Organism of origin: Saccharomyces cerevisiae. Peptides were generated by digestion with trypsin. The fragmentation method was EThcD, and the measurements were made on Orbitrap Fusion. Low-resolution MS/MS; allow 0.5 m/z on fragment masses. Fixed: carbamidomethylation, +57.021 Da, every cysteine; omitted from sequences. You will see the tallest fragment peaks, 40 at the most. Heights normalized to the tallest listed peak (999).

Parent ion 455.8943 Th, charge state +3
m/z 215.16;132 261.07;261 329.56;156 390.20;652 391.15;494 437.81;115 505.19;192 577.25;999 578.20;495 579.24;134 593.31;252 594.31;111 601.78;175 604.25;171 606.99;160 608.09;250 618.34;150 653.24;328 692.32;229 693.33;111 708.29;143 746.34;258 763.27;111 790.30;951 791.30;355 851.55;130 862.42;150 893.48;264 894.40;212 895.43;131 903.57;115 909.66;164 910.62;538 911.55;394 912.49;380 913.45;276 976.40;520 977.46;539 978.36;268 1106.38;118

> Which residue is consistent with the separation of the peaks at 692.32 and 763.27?
Peak-to-peak difference 70.95; matches alanine (A), residue mass 71.04.

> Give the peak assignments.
{"593.31": "y4", "708.29": "y5", "577.25": "z4", "692.32": "z5", "763.27": "z6", "862.42": "z7", "977.46": "z8", "329.56": "b6^2", "261.07": "c2", "390.20": "c3", "505.19": "c4", "604.25": "c5", "790.30": "c7", "976.40": "c8", "1106.38": "z9 or b9"}

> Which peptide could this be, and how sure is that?
DKEDVADWFIK - 99%

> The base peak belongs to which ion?
Ion z4 is the peak at m/z 577.25: the last 4 residues (WFIK), charge 1+.

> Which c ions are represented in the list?
c2, c3, c4, c5, c7 and c8.